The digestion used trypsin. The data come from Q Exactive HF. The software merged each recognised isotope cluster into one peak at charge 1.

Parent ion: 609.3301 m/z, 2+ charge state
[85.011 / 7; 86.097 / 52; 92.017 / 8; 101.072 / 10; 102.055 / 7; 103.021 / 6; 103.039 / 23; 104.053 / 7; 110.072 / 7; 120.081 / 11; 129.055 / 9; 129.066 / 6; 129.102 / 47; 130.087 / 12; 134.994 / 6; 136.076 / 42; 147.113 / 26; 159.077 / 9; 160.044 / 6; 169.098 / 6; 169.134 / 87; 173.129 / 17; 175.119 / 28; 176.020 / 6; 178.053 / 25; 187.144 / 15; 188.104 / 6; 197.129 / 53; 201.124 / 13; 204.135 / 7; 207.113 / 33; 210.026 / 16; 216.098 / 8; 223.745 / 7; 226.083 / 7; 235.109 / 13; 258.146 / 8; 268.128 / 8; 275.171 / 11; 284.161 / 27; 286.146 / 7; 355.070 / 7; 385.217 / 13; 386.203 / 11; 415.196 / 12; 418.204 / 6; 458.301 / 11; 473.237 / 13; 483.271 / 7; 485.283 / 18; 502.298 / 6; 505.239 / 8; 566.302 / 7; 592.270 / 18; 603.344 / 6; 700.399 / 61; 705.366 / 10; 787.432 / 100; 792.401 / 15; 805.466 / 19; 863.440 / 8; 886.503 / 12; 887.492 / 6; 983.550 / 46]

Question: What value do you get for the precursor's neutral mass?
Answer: The neutral mass is 1216.646 Da, from (m/z − 1.00728) × 2.

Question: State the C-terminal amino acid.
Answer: K = lysine.

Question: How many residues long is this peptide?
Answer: Peptide length = 11 residues.

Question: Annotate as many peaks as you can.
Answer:
147.113 → y1 +K
275.171 → y2 +Q
502.298 → y4 +VQ
603.344 → y5 +T
700.399 → y6 +P
787.432 → y7 +S
886.503 → y8 +V
983.550 → y9 +P
235.109 → b2 +YA
129.102 → y1-H2O
130.087 → y1-NH3
258.146 → y2-NH3
386.203 → y3-NH3
385.217 → y7-H2O^2
483.271 → y9-H2O^2
207.113 → a2
284.161 → internal PVS
101.072 → immonium Q
136.076 → immonium Y

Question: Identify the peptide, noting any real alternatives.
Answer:
* YAPVSPTVQQK - secure, 99%

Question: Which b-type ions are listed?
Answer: b2.

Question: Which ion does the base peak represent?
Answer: The identity of the m/z 787.432 peak is y7: the last 7 residues (SPTVQQK), charge 1+.

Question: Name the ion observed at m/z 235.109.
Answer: mz=235.109; ion=b2; description=the first 2 residues (YA), charge 1+

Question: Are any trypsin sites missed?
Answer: No.